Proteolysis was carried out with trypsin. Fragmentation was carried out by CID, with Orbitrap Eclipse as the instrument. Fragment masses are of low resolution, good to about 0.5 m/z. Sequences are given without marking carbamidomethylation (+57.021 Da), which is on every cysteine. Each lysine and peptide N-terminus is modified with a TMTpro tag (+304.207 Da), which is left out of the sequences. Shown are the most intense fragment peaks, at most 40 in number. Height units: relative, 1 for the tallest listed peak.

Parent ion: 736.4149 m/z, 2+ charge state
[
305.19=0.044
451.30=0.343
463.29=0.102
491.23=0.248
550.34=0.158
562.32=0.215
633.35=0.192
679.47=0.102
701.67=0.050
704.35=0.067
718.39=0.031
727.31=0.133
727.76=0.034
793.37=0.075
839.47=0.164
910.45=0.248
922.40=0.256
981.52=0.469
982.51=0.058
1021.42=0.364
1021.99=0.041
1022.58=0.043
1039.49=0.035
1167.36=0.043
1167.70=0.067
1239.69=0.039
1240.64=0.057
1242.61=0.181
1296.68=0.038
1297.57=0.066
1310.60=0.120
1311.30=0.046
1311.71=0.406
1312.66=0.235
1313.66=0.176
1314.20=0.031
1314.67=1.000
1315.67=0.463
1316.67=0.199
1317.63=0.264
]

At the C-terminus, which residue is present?
Lysine [K].

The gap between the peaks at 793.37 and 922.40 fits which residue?
The residue matching the gap of 129.03 is glutamate (E), residue mass 129.04.

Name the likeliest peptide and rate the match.
WAACEVK (very high, 99%)

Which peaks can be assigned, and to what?
y1 at 451.30 | a1 at 463.29 | b1 at 491.23 | y2 at 550.34 | b2 at 562.32 | b3 at 633.35 | y3 at 679.47 | prec-H2O 2+ at 727.31 | b4 at 793.37 | y4 at 839.47 | y5 at 910.45 | b5 at 922.40 | y6 at 981.52 | y6 13C at 982.51 | b6 at 1021.42

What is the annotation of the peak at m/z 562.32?
The ion b2 gives the peak at m/z 562.32; it corresponds to the first 2 residues (WA), charge 1+.